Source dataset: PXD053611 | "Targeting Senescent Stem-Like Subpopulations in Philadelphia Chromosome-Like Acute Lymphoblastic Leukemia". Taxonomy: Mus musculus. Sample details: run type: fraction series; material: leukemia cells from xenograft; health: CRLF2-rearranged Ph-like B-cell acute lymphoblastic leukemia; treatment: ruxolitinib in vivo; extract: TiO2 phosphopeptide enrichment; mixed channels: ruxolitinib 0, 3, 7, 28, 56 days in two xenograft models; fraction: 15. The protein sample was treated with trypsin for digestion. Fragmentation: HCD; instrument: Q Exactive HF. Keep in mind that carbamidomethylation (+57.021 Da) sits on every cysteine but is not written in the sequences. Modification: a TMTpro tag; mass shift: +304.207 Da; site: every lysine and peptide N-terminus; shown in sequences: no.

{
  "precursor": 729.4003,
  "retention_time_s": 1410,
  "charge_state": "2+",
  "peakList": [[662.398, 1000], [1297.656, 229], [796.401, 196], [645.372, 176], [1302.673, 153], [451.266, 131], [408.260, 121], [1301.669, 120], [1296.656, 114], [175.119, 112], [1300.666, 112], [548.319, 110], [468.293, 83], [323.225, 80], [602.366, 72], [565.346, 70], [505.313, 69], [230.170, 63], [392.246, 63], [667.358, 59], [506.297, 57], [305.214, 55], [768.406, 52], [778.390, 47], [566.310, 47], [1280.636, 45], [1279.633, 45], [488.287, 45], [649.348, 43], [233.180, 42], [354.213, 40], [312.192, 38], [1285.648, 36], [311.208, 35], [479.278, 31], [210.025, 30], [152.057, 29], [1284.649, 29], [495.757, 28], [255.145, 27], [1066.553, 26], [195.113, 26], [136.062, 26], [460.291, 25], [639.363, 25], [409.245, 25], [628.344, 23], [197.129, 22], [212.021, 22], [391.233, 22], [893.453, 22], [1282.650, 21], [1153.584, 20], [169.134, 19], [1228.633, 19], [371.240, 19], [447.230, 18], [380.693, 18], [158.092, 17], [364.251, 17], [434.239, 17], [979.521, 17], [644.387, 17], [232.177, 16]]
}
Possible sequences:
* SSSTEPPPPVR (prob. 0.99)
Modifications: only the fixed ones
Chemical formula: C57[13C]7H105N15[15N]2O21
Calculated monoisotopic mass: 1456.7846 Da
Cleavages seen: 9 of 10
Protein: Cleavage and polyadenylation specificity factor subunit 7 (Cpsf7, Q8BTV2)
Neutral mass: 1456.786 Da
Stretches of unproven order: P9-V10
Peak identities: 158.09: y1-NH3; 169.13: PV-CO internal; 175.12: y1; 195.11: PP internal; 197.13: PV internal; 305.21: cleaved tag; 354.21: y3-NH3; 364.25: a1; 371.24: y3; 391.23: PPPV internal; 392.25: b1; 451.27: y4-NH3; 468.29: y4; 479.28: b2; 488.29: PPPPV internal; 548.32: y5-NH3; 565.35: y5; 566.31: b3; 639.36: a4; 645.37: y6-NH3; 649.35: b4-H2O; 662.40: y6; 667.36: b4; 768.41: a5; 778.39: b5-H2O; 796.40: b5; 893.45: b6; 979.52: y9; 1066.55: y10